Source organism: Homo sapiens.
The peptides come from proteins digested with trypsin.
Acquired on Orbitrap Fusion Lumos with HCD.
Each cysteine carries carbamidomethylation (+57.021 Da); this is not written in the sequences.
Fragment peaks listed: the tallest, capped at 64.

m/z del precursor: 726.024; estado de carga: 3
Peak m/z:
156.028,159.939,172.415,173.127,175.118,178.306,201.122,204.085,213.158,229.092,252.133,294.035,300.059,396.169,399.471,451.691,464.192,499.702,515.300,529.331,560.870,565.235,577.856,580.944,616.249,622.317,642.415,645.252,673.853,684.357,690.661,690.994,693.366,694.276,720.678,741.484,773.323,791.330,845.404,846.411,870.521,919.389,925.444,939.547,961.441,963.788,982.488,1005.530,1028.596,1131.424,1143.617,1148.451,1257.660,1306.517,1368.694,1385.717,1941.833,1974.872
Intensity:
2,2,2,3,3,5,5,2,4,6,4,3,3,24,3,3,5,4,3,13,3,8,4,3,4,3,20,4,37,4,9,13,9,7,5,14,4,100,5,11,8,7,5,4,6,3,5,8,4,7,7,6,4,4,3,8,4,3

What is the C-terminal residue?
Residue: arginine (R).

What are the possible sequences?
KTSLVIVESADNQPETCER, confident

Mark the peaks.
173.13 is int. SL-CO; 175.12 is y1; 201.12 is int. SL; 213.16 is int. LV; 396.17 is y6++; 464.19 is y3; 529.33 is b5; 565.24 is y4; 642.42 is b6; 645.25 is y11-NH3++; 684.36 is b13-H2O++; 693.37 is b13++; 694.28 is y5; 741.48 is b7; 773.32 is y6-H2O; 791.33 is y6; 870.52 is b8; 919.39 is y7; 939.55 is b9-H2O; 1028.60 is b10; 1131.42 is y9-NH3; 1143.62 is b11; 1148.45 is y9; 1257.66 is b12; 1306.52 is y11; 1368.69 is b13-NH3; 1385.72 is b13

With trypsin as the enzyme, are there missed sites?
The enzyme failed to cut after K1, giving a count of 1.